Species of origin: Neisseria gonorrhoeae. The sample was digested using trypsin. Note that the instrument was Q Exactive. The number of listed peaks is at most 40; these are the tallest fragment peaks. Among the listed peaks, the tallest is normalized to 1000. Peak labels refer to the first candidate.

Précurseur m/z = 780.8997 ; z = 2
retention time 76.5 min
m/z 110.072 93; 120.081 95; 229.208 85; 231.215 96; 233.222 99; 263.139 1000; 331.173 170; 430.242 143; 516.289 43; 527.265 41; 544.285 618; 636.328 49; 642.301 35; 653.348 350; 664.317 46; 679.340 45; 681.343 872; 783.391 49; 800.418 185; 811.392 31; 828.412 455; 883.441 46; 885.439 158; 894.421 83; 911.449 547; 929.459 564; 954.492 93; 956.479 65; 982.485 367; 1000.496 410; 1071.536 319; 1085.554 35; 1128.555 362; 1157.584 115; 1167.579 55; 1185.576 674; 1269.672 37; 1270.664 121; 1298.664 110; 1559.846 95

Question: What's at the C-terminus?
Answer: F = phenylalanine.

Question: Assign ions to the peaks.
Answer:
m/z 263.139: y2 +PF
m/z 331.173: b2 +[iTRAQ4plex]-AD
m/z 430.242: b3 +V
m/z 544.285: b4 +N
m/z 681.343: b5 +H
m/z 828.412: b6 +F
m/z 929.459: b7 +T
m/z 1000.496: b8 +A
m/z 1071.536: b9 +A
m/z 1128.555: b10 +G
m/z 1185.576: b11 +G
m/z 1298.664: b12 +L
m/z 664.317: b5-NH3
m/z 811.392: b6-NH3
m/z 911.449: b7-H2O
m/z 982.485: b8-H2O
m/z 516.289: a4
m/z 653.348: a5
m/z 800.418: a6
m/z 1157.584: a11
m/z 1270.664: a12
m/z 110.072: immonium H
m/z 120.081: immonium F

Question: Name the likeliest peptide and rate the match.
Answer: [iTRAQ4plex]-ADVNHFTAAGGLPF
How sure: high

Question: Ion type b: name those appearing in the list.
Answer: b2, b3, b4, b5, b6, b7, b8, b9, b10, b11 and b12.